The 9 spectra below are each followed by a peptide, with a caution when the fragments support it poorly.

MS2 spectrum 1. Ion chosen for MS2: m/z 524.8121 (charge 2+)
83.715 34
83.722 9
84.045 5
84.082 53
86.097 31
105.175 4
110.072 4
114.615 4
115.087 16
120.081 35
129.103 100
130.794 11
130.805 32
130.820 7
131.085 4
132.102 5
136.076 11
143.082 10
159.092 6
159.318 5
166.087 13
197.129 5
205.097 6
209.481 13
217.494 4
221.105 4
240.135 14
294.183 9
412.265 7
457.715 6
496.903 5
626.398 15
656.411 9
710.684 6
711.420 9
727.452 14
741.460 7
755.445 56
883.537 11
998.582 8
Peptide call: AALRLTEKF
Reliability: strong
What each peak is: 166.087 is y1, 294.183 is y2, 143.082 is b2, 412.265 is b4, 626.398 is b6, 755.445 is b7, 883.537 is b8, 115.087 is a2, 727.452 is a7, 84.045 is immonium E-H2O, 84.082 is immonium K-NH3, 86.097 is immonium L/I, 120.081 is immonium F

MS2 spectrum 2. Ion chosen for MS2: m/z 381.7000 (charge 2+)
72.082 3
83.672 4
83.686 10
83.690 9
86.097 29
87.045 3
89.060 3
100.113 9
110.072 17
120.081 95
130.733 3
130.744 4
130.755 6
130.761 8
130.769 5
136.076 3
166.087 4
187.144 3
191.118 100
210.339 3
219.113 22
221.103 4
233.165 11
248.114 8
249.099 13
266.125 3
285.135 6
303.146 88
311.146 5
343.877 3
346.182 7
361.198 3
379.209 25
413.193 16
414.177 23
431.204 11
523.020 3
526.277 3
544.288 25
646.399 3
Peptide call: unassigned

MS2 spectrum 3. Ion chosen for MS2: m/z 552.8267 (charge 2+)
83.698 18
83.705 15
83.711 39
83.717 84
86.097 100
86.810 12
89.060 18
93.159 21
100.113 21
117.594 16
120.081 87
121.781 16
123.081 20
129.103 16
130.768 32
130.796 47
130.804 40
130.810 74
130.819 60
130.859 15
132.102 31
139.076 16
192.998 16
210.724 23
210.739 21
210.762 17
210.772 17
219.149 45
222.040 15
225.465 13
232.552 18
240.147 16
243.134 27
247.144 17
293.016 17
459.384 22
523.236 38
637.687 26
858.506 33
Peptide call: unassigned

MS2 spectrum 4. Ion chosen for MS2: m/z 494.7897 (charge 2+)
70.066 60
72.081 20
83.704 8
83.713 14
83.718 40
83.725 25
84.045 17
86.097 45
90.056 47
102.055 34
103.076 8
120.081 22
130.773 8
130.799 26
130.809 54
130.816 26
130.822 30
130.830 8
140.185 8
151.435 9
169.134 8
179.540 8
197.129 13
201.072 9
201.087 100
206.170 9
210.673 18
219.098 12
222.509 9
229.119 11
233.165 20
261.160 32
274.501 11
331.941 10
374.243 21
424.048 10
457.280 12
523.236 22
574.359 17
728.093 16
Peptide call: FLLLSPVEA
Reliability: strong
What each peak is: 90.056 is y1, 219.098 is y2, 261.160 is b2, 374.243 is b3, 574.359 is b5, 201.087 is y2-H2O, 233.165 is a2, 169.134 is PV-CO internal, 197.129 is PV internal, 229.119 is VE internal, 70.066 is immonium P, 72.081 is immonium V, 84.045 is immonium E-H2O, 86.097 is immonium L/I, 102.055 is immonium E, 120.081 is immonium F

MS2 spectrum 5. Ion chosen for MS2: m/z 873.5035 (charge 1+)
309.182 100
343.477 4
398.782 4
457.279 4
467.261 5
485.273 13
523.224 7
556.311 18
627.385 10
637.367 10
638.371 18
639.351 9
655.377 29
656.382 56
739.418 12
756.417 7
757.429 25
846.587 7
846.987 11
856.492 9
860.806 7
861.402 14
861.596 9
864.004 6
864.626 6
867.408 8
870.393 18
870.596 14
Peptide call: GLSQVAVTV
Reliability: moderate
Close rivals: TVGLNIGTV, very weak
What each peak is (best match): 485.273 is b5, 556.311 is b6, 655.377 is b7, 756.417 is b8, 467.261 is b5-H2O, 637.367 is b7-H2O, 457.279 is a5, 627.385 is a7, 856.492 is precursor-NH3

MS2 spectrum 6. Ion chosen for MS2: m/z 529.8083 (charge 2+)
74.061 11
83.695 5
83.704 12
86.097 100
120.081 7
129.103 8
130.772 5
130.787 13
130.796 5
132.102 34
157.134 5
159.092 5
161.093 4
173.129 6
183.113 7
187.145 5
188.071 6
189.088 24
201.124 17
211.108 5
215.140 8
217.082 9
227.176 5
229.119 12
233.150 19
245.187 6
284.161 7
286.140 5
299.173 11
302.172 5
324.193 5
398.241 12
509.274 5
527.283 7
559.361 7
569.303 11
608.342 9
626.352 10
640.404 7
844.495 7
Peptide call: EVIGQVLSTL
Reliability: strong
What each peak is: 132.102 is y1, 233.150 is y2, 229.119 is b2, 527.283 is b5, 626.352 is b6, 215.140 is y2-H2O, 302.172 is y3-H2O, 211.108 is b2-H2O, 324.193 is b3-H2O, 509.274 is b5-H2O, 608.342 is b6-H2O, 201.124 is a2, 161.093 is ST-CO internal, 189.088 is ST internal, 299.173 is IGQ internal, 398.241 is VIGQ internal, 74.061 is immonium T, 86.097 is immonium L/I

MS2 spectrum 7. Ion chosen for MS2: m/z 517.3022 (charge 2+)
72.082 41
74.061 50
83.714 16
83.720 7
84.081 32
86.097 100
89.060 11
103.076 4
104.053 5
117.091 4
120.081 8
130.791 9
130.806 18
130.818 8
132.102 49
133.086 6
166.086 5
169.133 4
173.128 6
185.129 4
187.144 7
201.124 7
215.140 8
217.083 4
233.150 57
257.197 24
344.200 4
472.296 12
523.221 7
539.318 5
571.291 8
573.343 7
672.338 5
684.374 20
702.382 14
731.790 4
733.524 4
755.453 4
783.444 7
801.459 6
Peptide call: TLPNIYVTL
Reliability: moderate
What each peak is: 132.102 is y1, 233.150 is y2, 215.140 is b2, 539.318 is b5, 702.382 is b6, 801.459 is b7, 684.374 is b6-H2O, 783.444 is b7-H2O, 74.061 is a1, 187.144 is a2, 173.128 is VT-CO internal, 201.124 is VT internal, 72.082 is immonium V, 86.097 is immonium L/I

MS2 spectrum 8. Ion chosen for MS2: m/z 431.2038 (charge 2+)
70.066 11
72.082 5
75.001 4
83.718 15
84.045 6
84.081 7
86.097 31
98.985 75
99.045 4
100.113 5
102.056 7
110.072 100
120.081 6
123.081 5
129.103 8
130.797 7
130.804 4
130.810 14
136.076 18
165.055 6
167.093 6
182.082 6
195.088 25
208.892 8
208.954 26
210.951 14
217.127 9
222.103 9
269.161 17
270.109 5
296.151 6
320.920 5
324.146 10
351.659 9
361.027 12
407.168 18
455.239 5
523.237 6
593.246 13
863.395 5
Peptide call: not identified

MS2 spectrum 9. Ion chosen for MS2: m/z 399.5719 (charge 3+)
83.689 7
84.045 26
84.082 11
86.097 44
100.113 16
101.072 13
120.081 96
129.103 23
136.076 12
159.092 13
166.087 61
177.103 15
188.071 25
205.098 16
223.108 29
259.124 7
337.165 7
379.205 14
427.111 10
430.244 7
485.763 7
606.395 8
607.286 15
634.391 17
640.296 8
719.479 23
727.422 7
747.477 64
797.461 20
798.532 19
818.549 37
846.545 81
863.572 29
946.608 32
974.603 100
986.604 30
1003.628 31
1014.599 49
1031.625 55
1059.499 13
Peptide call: RRHALIVQGF
Reliability: strong
What each peak is: 166.087 is y1, 223.108 is y2, 634.391 is b5, 747.477 is b6, 846.545 is b7, 974.603 is b8, 1031.625 is b9, 205.098 is y2-H2O, 1014.599 is b9-NH3, 606.395 is a5, 719.479 is a6, 818.549 is a7, 946.608 is a8, 1003.628 is a9, 84.045 is immonium Q-NH3, 86.097 is immonium L/I, 101.072 is immonium Q, 120.081 is immonium F

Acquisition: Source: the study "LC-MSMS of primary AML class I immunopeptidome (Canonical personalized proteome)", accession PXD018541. Biological source: Homo sapiens. A protease was not used on the sample before the peptides were measured. Run on Q Exactive HF.